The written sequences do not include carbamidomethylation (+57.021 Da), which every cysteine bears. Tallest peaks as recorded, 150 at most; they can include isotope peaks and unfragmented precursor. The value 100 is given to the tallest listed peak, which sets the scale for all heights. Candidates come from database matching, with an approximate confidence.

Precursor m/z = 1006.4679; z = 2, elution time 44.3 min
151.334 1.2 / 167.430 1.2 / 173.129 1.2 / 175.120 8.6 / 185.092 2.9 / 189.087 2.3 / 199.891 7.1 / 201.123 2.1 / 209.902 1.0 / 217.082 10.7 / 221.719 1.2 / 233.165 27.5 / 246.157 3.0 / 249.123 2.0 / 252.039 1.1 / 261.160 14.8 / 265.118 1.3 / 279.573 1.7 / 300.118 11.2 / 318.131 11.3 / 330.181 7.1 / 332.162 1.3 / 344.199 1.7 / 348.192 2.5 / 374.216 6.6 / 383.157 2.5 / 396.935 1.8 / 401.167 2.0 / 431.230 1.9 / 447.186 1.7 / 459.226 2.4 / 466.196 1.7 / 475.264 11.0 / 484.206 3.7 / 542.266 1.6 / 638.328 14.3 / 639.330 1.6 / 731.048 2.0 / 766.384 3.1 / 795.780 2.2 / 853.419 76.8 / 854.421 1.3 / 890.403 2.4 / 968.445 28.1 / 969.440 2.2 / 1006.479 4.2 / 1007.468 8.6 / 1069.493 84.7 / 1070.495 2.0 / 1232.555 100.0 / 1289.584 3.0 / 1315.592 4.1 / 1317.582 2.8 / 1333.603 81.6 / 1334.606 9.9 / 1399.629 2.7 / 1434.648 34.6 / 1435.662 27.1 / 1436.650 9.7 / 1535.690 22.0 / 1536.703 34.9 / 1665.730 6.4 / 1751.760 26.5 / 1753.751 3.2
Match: FLSETTTYTDSQYTQAR
Posterior probability: 99%
Next best: none found
Formula: C87H130N22O33; Residues the ladder does not order: F1-L2
Fragment annotation: int LS-CO 173.129, y1 175.120, int SE-CO 189.087, int LS 201.123, int SE 217.082, a2 233.165, y2 246.157, b2 261.160, int TY 265.118, int SET-H2O 300.118, int SET 318.131, b3-H2O 330.181, b3 348.192, y3 374.216, b4-H2O 459.226, y4 475.264, y5 638.328, y5 iso1 639.330, y6 766.384, y7 853.419, y7 iso1 854.421, y8 968.445, y8 iso1 969.440, y9 1069.493, y9 iso1 1070.495, y10 1232.555, y11-H2O 1315.592, y11 1333.603, y11 iso1 1334.606, y12 1434.648, y12 iso1 1435.662, y13 1535.690, y13 iso1 1536.703, y15 1751.760

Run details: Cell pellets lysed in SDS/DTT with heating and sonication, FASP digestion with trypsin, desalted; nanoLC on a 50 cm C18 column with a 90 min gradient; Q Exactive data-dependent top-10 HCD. Sample details: organism: Treponema phagedenis; material: cell pellet. Protein cleavage by trypsin. MS instrument: Q Exactive.